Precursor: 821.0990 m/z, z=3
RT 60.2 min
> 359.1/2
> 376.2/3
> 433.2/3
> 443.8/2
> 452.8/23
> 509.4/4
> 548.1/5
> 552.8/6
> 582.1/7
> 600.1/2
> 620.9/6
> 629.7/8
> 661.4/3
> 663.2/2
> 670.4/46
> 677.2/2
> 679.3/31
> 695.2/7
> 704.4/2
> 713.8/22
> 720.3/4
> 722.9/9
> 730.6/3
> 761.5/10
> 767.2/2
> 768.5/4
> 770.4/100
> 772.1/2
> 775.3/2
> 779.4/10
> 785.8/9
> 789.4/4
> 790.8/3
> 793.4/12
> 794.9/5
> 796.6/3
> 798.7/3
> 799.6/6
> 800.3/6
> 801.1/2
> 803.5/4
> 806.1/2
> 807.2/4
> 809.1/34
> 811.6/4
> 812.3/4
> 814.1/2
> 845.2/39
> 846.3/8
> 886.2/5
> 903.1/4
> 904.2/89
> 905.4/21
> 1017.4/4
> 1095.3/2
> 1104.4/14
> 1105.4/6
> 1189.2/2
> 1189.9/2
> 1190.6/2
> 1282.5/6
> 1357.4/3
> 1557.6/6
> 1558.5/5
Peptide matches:
1. [TMT6plex]-VNSDTVPTNTVSLPSGDN[Deamidated]GK[TMT6plex] (0.98)
Mods: a TMT 6/10/11-plex tag on the N-terminus, deamidation on N18 and a TMT 6/10/11-plex tag on K20 | Elemental formula: C98[13C]8H175N25[15N]2O39 | Monoisotopic mass: 2460.2750 Da | Mass error: +0.1 ppm | Intensity explained: 76% | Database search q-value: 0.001 | Species: Mus musculus
Annotation: 770.4: b(13)-H2O^2+, 904.2: y(7), 670.4: b(11)-H2O^2+, 845.2: b(6), 809.1: y(14)^2+, 679.3: b(11)^2+, 452.8: y(7)^2+, 713.8: b(12)-H2O^2+, 905.4: y(7) iso1, 1104.4: y(9), 779.4: b(13)^2+, 722.9: b(12)^2+, 846.3: b(6) iso1, 629.7: b(10)^2+, 1557.6: b(13), 1105.4: y(9) iso1, 886.2: y(7)-H2O, 1558.5: b(13) iso1, 548.1: y(3), 1017.4: y(8), 807.2: y(6), 720.3: y(5), 376.2: y(1), 433.2: y(2), 663.2: y(4), 359.1: y(1)-NH3

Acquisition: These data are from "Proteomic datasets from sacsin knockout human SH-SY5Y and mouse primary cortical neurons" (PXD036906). The sample was prepared from Mus musculus. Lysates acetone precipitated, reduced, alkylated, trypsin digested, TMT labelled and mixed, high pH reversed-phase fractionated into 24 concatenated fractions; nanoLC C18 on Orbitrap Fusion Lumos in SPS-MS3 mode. Protease for the digest: trypsin. Fragmentation technique: CID. Low-resolution MS/MS; allow 0.5 m/z on fragment masses.